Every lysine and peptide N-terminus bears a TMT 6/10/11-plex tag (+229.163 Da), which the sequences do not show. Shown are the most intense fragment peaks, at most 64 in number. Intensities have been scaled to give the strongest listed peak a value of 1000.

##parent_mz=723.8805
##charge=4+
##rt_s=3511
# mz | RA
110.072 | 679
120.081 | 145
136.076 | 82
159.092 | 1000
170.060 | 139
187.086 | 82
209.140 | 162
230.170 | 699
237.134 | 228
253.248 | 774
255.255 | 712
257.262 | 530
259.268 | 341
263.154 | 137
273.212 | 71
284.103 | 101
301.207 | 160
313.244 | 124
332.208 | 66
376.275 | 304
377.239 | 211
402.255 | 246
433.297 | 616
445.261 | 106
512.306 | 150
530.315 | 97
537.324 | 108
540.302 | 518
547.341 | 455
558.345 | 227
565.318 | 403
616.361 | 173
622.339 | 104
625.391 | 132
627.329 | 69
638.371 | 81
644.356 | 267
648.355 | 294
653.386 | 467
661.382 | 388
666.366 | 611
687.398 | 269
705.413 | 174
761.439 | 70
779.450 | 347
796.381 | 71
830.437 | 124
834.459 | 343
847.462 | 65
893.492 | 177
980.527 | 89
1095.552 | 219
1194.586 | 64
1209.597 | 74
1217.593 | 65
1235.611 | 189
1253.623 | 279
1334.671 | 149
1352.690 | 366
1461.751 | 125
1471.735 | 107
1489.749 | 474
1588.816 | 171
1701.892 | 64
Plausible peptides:
  ATYTLNSDGTVHVLNETWNNGK: firm
Share of listed intensity explained: 61% | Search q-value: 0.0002 | Taxon: Pisum sativum | Order taken from the database: G9-T10, N15-T17
Identified fragments: 376.275 = y(1) +K; 433.297 = y(2) +G; 547.341 = y(3) +N; 661.382 = y(4) +N; 847.462 = y(5) +W; 301.207 = b(1) +A; 402.255 = b(2) +T; 565.318 = b(3) +Y; 666.366 = b(4) +T; 779.450 = b(5) +L; 893.492 = b(6) +N; 980.527 = b(7) +S; 1095.552 = b(8) +D; 1253.623 = b(10) +GT; 1352.690 = b(11) +V; 1489.749 = b(12) +H; 1588.816 = b(13) +V; 1701.892 = b(14) +L; 530.315 = y(3)-NH3; 644.356 = y(4)-NH3; 830.437 = y(5)-NH3; 648.355 = b(4)-H2O; 761.439 = b(5)-H2O; 1235.611 = b(10)-H2O; 1334.671 = b(11)-H2O; 1471.735 = b(12)-H2O; 273.212 = a(1); 537.324 = a(3); 638.371 = a(4); 1461.751 = a(12); 209.140 = internal VH-CO; 237.134 = internal VH; 110.072 = H immonium; 136.076 = Y immonium; 159.092 = W immonium; 230.170 = whole tag

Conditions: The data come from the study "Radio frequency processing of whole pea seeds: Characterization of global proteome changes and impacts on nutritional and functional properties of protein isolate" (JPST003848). The sample under study is from Lathyrus oleraceus subsp. oleraceus. Conditions of this sample: material: seed protein isolate. Protein cleavage by trypsin. Data acquired on Q Exactive.